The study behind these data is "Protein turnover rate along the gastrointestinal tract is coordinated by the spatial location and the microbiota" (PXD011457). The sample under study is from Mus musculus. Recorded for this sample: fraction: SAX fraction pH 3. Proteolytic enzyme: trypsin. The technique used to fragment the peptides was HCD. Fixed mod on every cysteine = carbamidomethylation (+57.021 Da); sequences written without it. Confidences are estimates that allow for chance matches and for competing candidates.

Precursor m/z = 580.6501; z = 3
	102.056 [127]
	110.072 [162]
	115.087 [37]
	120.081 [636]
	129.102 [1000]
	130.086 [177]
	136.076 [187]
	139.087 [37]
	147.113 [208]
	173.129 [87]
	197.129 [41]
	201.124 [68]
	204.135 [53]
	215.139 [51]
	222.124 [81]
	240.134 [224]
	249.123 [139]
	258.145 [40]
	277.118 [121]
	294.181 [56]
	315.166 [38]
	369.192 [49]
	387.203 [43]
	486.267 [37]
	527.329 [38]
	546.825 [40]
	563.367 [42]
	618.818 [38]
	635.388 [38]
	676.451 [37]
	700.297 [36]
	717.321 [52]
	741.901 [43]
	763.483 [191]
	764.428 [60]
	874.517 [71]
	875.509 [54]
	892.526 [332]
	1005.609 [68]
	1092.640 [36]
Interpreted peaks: 102.056 a1; 120.081 immonium F; 129.102 y1-H2O; 130.086 y1-NH3; 147.113 y1; 173.129 int(SI-CO); 201.124 int(SI); 204.135 y3 2+; 240.134 b2-H2O; 249.123 int(FE-CO); 258.145 b2; 277.118 int(FE); 294.181 y2; 315.166 int(NSI); 387.203 b3-H2O; 486.267 int(ESLR); 546.825 y9 2+; 563.367 y4; 676.451 y5; 717.321 b6-H2O; 741.901 y12 2+; 763.483 y6; 874.517 y7-H2O; 892.526 y7; 1005.609 y8; 1092.640 y9
Likeliest peptide: EKFENSIESLRLFK (0.99)
Mods: none
Formula: C79H126N20O24
Monoisotopic mass: 1738.9254 Da
Mass error: +1.8 ppm
Intensity explained: 81%
Protein: Serine beta-lactamase-like protein LACTB, mitochondrial (Lactb, Q9EP89)
Position in protein: 300-313
Observed mass: 1738.928 Da
Order not shown by the fragments: E1-K2, F3-N5